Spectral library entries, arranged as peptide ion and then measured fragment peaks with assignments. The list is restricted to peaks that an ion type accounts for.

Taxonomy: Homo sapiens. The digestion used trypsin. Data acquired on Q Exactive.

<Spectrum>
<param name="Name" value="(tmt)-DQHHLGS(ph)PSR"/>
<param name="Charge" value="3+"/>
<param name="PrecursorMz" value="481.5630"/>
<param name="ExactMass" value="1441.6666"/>
<mz>110.071 112.087 157.097 158.092 167.081 175.119 185.092 223.155 230.170 245.124 251.150 341.194 342.177 345.197 359.203 368.198 374.190 428.225 430.733 445.260 473.255 485.246 493.753 582.319 598.330 610.314 735.389 747.373</mz>
<int>100 3 2 4 2 11 2 8 8 1 6 2 5 26 15 2 5 3 1 12 33 23 3 24 17 38 5 2</int>
<label>"imm(H)" "imm(R-NH3)" "int. PS-CO" "y1-NH3" "int. PS-H2O" "y1" "int. PS" "int. HL-CO" "cleaved tag" "y2-NH3" "int. HL" "y3-H2O" "y3-NH3" "b1" "y3" "y7-H3PO4++" "b4++" "y4-H3PO4" "b5++" "a2" "b2" "y5-H3PO4" "b7-H3PO4++" "a3" "y6-H3PO4" "b3" "y7-H3PO4" "b4"</label>
</Spectrum>
Confidence: 0.99